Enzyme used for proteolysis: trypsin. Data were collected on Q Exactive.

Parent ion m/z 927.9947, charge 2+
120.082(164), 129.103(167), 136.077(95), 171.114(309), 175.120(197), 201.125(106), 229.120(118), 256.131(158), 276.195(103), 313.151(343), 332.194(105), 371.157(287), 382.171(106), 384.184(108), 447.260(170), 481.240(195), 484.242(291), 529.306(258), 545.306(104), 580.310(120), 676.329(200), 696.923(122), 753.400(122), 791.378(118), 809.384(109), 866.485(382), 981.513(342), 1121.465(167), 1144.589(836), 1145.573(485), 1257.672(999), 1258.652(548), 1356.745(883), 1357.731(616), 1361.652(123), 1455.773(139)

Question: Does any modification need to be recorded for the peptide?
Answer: Nope.

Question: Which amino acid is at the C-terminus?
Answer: Arginine [R].

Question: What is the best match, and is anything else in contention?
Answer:
1. GGPTSVVIYDIHALQER (99%)

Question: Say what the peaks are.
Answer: 136.077: imm(Y); 175.120: y1; 201.125: DI-CO internal; 229.120: DI internal; 256.131: GPT internal; 313.151: b4; 382.171: b5-H2O; 481.240: b6-H2O; 545.306: y4; 580.310: b7-H2O; 753.400: y6; 866.485: y7; 981.513: y8; 1144.589: y9; 1257.672: y10; 1356.745: y11; 1455.773: y12

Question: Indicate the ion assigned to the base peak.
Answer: The peak at m/z 1257.672 is the ion y10, which here means the last 10 residues (IYDIHALQER), charge 1+.

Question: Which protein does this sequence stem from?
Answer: Ribose-phosphate pyrophosphokinase 4 (PRS4, Q680A5), residues 149 to 165; number of other genes with the same peptide: 1.